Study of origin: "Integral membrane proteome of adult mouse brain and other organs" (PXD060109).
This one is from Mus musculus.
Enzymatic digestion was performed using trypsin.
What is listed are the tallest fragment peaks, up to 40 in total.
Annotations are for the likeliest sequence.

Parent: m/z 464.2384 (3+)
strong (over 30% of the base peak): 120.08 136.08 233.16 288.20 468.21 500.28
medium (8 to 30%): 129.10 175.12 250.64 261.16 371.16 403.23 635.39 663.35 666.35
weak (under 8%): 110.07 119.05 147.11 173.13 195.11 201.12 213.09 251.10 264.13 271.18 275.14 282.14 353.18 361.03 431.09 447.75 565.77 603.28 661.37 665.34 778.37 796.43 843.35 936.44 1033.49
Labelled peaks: y2 (288.20), immonium Y (136.08), int. PPSAD (468.21), immonium F (120.08), y4 (500.28), a2 (233.16), y4^2 (250.64), y1 (175.12), y3 (403.23), y5 (663.35), int. PSAD (371.16), b2 (261.16), y8 (936.44), int. PPS (282.14), int. PPSA (353.18), int. PPS-H2O (264.13), y9 (1033.49), y6 (778.37), y10^2 (565.77), y2-NH3 (271.18), int. PD (213.09), int. PP (195.11)
Candidates:
#1 LFPPSADYPDLR: 99%
Modifications: none
Precursor mass error: +0.4 ppm
Bonds covered: 9 of 11
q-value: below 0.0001
Source protein: Creatine kinase S-type, mitochondrial (Ckmt2, Q6P8J7)
Position in protein: 47-58
Protein's organism: Mus musculus
Observed mass: 1389.693 Da